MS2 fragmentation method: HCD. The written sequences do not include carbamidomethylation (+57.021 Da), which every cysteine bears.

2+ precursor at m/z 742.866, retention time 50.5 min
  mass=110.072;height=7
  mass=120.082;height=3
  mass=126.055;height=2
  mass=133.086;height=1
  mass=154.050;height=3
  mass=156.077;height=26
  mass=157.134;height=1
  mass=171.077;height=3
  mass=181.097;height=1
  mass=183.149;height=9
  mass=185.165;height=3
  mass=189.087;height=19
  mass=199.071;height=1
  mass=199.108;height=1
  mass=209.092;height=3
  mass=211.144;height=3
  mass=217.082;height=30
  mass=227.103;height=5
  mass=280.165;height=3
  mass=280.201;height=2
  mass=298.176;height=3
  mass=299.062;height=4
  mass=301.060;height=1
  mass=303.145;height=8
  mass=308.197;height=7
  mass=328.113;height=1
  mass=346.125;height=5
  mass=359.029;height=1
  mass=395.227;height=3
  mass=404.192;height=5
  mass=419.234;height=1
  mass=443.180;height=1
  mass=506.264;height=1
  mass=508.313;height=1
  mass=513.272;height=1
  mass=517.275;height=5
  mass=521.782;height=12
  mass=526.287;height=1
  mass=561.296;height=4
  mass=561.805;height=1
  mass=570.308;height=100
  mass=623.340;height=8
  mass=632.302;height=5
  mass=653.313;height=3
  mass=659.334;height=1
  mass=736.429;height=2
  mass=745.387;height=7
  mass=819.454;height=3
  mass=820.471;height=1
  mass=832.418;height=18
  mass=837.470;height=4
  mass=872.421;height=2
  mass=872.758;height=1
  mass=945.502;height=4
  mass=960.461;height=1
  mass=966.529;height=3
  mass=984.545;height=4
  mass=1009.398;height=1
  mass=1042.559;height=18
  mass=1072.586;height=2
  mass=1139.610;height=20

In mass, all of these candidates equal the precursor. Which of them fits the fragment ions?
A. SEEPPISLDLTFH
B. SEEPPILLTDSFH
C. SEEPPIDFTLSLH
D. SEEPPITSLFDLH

Answer A: SEEPPISLDLTFH. Count the b and y ions that match: 16 for A, 12 for B, 11 for C and 11 for D.

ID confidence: confident
Assigned peaks:
- Imm-H, 110.072
- Imm-F, 120.082
- y1, 156.077
- int. PI-CO, 183.149
- a2, 189.087
- b2-H2O, 199.071
- int. EP-CO, 199.108
- int. EP-H2O, 209.092
- int. PI, 211.144
- b2, 217.082
- int. EP, 227.103
- int. PIS-H2O, 280.165
- int. PIS, 298.176
- y2, 303.145
- int. PPI, 308.197
- b3-H2O, 328.113
- b3, 346.125
- int. PPIS, 395.227
- y3, 404.192
- b4, 443.180
- int. PPISL, 508.313
- y4, 517.275
- y9 2+, 521.782
- int. PISLD, 526.287
- y10 2+, 570.308
- int. PPISLD, 623.340
- y5, 632.302
- b6, 653.313
- y6, 745.387
- y7, 832.418
- y8, 945.502
- y9, 1042.559
- y10, 1139.610